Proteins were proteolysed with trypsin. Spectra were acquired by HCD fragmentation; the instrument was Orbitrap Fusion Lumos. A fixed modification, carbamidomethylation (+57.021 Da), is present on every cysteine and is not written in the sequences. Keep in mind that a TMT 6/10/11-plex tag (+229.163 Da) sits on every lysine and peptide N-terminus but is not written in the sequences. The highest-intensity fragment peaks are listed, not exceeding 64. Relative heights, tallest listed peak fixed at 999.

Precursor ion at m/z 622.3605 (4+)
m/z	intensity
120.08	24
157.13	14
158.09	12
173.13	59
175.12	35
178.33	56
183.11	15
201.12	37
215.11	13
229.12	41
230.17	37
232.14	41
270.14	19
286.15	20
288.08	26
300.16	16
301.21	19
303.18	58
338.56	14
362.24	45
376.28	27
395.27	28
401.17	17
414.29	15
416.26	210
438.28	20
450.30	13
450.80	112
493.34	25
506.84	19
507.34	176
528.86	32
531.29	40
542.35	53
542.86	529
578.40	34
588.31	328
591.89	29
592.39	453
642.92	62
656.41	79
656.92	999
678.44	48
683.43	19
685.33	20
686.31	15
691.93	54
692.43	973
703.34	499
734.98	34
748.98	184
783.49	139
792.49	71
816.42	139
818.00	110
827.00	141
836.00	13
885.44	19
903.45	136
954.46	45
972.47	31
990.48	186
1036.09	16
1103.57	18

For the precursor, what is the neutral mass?
(m/z − 1.00728) × 4 = 2485.413 Da.

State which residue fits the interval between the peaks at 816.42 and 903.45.
The interval measures 87.03 and matches serine (S), residue mass 87.03.

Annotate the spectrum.
  158.09 y1-NH3
  173.13 int. LS-CO
  175.12 y1
  183.11 int. LS-H2O
  201.12 int. LS
  215.11 y2-NH3
  229.12 int. VE
  230.17 cleaved tag
  232.14 y2
  286.15 y3-NH3
  288.08 int. DGD
  300.16 int. AVE
  301.21 b1
  303.18 y3
  401.17 int. LDGD
  414.29 b2
  416.26 y4
  450.80 b4 2+
  507.34 b5 2+
  531.29 y5
  542.86 b6 2+
  588.31 y6
  592.39 b7 2+
  656.92 b8 2+
  683.43 b9-H2O 2+
  685.33 y7-H2O
  686.31 y7-NH3
  692.43 b9 2+
  703.34 y7
  748.98 b10 2+
  783.49 b11-H2O 2+
  792.49 b11 2+
  816.42 y8
  827.00 b12-H2O 2+
  836.00 b12 2+
  885.44 y9-H2O
  903.45 y9
  972.47 y10-H2O
  990.48 y10
  1036.09 b16 2+
  1103.57 y11

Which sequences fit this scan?
1. AIEKLAVEALSSLDGDLAGR (confidence 0.99)

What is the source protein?
Creatine kinase B-type (CKB, P12277), residues 153 to 172.